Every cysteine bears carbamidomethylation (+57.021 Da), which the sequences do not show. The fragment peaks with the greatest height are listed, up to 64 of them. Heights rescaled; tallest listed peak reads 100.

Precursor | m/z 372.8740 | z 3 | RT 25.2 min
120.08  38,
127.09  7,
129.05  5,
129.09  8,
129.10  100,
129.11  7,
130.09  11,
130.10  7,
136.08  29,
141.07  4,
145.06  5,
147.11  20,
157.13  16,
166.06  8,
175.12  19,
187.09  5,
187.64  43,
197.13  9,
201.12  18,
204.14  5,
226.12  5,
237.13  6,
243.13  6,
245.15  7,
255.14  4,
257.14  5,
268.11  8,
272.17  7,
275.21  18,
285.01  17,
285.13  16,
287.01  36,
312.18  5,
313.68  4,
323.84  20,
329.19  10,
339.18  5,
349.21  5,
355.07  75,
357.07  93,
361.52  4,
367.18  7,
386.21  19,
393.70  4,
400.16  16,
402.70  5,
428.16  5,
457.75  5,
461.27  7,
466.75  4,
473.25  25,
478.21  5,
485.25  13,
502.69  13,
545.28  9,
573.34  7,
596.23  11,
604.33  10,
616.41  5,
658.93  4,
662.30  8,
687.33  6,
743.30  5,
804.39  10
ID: ALKPYASGGPR
Posterior probability: 99%
Modifications: none
Molecular formula: C50H81N15O14
Explained intensity: 21%
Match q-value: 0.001
Cleavage: one end was not made by the enzyme
Order not fixed by the main ion series: A1-L2, P4-Y5
Annotated peaks:
- imm(Y), 136.08
- y5, 473.25
- y1, 175.12
- y4, 386.21
- a2, 157.13
- y3, 329.19
- y8, 804.39
- b4-NH3²⁺, 197.13
- b5, 573.34
- imm(R), 129.11
- y2, 272.17
- y5²⁺, 237.13
- y9-H2O²⁺, 457.75
- y8²⁺, 402.70
- y9²⁺, 466.75
- y2-NH3, 255.14
- b6-H2O²⁺, 313.68
- y8-H2O²⁺, 393.70

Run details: Sample: Cricetulus griseus. Sample conditions: strain: CHO-K1 (monoclonal antibody producing); material: cells; medium: SFM-II; treatment: 37 °C (no shift). Enzyme used for proteolysis: trypsin. These are HCD spectra acquired on Orbitrap Eclipse.